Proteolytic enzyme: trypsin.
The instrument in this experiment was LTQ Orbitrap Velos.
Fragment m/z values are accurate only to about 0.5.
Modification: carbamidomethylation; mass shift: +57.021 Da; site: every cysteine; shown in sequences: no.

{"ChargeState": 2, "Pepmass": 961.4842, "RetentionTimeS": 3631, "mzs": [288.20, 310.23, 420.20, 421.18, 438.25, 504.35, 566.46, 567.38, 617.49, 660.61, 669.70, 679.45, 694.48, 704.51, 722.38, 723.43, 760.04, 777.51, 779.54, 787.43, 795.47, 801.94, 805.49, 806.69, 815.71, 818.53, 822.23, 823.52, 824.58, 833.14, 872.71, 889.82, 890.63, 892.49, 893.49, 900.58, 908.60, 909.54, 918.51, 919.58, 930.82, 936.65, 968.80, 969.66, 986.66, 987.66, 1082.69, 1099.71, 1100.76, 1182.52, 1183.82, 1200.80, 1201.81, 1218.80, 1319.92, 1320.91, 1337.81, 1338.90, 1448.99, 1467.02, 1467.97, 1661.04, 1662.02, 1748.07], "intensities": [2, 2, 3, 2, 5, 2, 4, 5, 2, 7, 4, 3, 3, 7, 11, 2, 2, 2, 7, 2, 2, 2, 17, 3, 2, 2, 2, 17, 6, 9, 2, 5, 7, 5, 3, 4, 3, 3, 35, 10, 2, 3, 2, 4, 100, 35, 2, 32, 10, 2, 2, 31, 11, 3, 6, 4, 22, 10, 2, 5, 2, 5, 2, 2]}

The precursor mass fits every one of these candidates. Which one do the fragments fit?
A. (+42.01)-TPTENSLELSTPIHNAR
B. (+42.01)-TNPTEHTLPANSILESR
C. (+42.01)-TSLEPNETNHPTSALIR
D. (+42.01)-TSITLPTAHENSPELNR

(+42.01)-TNPTEHTLPANSILESR, option B. How many b and y ions does each candidate match? 5 for A, 18 for B, 5 for C and 2 for D.

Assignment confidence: 99%
Assigned peaks:
986.66  y9
918.51  b8-18
987.66  y9 isotope
1099.71  y10
1200.80  y11
1337.81  y12
805.49  b7-18
823.52  b7
1201.81  y11 isotope
722.38  b6
1100.76  y10 isotope
1338.90  y12 isotope
833.14  y15(2+)
824.58  b7 isotope
1319.92  y12-18
1467.02  y13
1661.04  b15
567.38  b5-18
438.25  b4-18
669.70  y12(2+)
969.66  y9-17
806.69  b7-18 isotope
694.48  a6
908.60  a8
1218.80  b11
936.65  b8
504.35  y4
1183.82  y11-17
1082.69  y10-17
1467.97  y13 isotope
818.53  y7
1662.02  b15 isotope
723.43  b6 isotope
1748.07  b16
617.49  y5
795.47  a7